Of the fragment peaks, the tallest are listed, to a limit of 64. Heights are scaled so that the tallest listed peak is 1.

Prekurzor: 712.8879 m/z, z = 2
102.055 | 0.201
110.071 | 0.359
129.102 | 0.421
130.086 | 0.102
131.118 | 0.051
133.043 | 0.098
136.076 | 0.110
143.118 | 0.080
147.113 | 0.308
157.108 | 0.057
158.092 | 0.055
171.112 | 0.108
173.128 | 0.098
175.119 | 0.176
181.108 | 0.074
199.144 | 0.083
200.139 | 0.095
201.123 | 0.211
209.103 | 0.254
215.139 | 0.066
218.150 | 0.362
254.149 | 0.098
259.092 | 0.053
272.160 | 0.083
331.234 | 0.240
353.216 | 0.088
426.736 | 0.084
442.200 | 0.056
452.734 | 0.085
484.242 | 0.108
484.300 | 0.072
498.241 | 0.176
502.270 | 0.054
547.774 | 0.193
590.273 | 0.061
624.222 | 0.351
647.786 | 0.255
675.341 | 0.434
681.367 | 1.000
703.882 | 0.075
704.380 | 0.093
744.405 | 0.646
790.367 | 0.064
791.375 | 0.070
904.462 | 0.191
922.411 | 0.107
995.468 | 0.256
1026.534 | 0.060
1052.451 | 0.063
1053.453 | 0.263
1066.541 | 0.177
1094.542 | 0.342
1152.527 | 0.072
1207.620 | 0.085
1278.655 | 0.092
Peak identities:
147.113 → y1 +K
218.150 → y2 +A
331.234 → y3 +I
744.405 → y7
681.367 → b7
995.468 → b10 +PGC(+57.02)
498.241 → b10²⁺
1094.542 → b11 +V
547.774 → b11²⁺
1207.620 → b12 +I
1278.655 → b13 +A
129.102 → y1-H2O
130.086 → y1-NH3
200.139 → y2-H2O
201.123 → y2-NH3
1026.534 → y10-NH3
1066.541 → a11
703.882 → precursor-H2O²⁺
704.380 → precursor-NH3²⁺
133.043 → immonium C(cam)
Peptide matches: {"RPGAALDPGC(+57.02)VIAK": "good"}
PTMs: carbamidomethylation on C10 | Molecular formula: C61H105N19O18S | Monoisotopic mass: 1423.7606 Da | Mass error: +0.5 ppm | Explained intensity: 53% | Backbone bonds with an ion: 5 of 13 | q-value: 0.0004 | Protein: Acetyl-CoA carboxylase 1 (Acaca, Q5SWU9) | Species: Mus musculus | Order not fixed by the main ion series: R1-D7, P8-C10

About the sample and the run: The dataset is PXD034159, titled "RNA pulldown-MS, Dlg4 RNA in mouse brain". Origin (species): Mus musculus. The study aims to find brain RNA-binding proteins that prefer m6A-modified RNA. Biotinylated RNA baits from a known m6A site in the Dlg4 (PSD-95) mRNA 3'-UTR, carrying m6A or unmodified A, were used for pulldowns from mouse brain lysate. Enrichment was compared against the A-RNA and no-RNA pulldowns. Sample conditions: material: brain lysate; extract: RNA pulldown eluate (biotin elution). Proteolysis: trypsin. Instrument: Q Exactive HF.